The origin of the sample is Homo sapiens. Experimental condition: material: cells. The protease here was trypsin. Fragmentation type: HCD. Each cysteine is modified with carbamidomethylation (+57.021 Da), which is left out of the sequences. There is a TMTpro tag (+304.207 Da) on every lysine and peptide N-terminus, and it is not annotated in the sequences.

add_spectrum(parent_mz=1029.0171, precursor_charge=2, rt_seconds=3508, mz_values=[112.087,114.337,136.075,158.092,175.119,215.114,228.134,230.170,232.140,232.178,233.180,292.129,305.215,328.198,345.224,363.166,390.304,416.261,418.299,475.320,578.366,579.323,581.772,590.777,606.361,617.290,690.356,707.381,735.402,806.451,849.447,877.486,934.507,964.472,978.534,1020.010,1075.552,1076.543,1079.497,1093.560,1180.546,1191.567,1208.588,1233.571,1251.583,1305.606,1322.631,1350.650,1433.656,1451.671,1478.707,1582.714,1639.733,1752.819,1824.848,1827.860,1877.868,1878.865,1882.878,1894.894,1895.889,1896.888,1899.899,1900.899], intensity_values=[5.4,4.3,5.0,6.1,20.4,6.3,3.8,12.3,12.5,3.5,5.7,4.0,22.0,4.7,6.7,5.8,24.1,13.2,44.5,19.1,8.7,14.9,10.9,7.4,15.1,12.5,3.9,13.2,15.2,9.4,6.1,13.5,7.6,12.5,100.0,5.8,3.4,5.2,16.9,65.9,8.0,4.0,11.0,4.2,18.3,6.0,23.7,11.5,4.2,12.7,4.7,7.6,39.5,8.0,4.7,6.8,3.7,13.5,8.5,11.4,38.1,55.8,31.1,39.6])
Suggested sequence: LGMENDDTAVQYAIGR
Posterior probability: 99%
Mods: only the fixed ones; Formula: C81[13C]7H142N22[15N]2O30S; Calculated mass: 2056.0220 Da; Intensity explained: 70%; Bonds covered: 15 of 15; Species: Homo sapiens; Stretches of unproven order: none
Labelled peaks:
mz,ion
112.087,imm(R-17)
136.075,imm(Y)
158.092,y1-17
175.119,y1
215.114,y2-17
228.134,internal VQ
232.140,y2
292.129,internal QY
305.215,intact tag
328.198,y3-17
345.224,y3
363.166,internal QYA
390.304,a1
416.261,y4
418.299,b1
475.320,b2
578.366,a3
579.323,y5
606.361,b3
690.356,y6-17
707.381,y6
735.402,b4
806.451,y7
849.447,b5
877.486,y8
964.472,b6
978.534,y9
1020.010,parent-18^2+
1075.552,y10-18
1076.543,y10-17
1079.497,b7
1093.560,y10
1180.546,b8
1191.567,y11-17
1208.588,y11
1233.571,b9-18
1251.583,b9
1305.606,y12-17
1322.631,y12
1350.650,b10
1433.656,y13-18
1451.671,y13
1478.707,b11
1582.714,y14
1639.733,y15